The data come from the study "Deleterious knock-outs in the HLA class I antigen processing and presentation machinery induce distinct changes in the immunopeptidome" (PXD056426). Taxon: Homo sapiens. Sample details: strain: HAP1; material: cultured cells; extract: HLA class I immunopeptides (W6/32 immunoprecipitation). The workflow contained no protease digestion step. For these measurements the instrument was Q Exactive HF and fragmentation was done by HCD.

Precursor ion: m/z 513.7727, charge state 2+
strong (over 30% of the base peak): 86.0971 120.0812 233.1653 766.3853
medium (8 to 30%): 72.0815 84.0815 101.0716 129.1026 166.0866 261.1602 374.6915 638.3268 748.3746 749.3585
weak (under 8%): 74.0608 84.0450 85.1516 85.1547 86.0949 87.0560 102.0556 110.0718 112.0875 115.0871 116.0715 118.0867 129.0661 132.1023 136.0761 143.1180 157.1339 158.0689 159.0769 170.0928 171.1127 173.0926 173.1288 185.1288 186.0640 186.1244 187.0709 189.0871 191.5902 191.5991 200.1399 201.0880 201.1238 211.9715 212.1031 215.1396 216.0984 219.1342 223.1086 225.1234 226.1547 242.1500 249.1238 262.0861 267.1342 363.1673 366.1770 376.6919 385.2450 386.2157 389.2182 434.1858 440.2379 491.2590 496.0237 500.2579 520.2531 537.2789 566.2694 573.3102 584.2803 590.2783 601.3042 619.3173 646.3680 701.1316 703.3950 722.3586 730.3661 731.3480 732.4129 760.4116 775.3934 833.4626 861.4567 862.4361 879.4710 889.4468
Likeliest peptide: FIQTRGGTF
Probability correct: 99%
Competing matches: n/a
Modified residues: none
Precursor mass error: +1.4 ppm
Matched intensity: 76%
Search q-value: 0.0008
Measured neutral mass: 1025.531 Da
Order not shown by the fragments: none
Fragment assignments:
74.06,imm(T)
84.05,imm(Q-17)
86.10,imm(L/I)
101.07,imm(Q)
112.09,imm(R-17)
120.08,imm(F)
159.08,GT internal
166.09,y1
216.10,GGT internal
233.17,a2
242.15,IQ internal
249.12,y2-18
261.16,b2
267.13,y2
363.17,y4-18
374.69,y7-18(2+)
386.22,QTR internal
389.22,b3
440.24,y8(2+)
520.25,y5-17
537.28,y5
638.33,y6
646.37,b5
703.40,b6
732.41,a7
748.37,y7-18
749.36,y7-17
760.41,b7
766.39,y7
833.46,a8
861.46,b8
862.44,y8-17
879.47,y8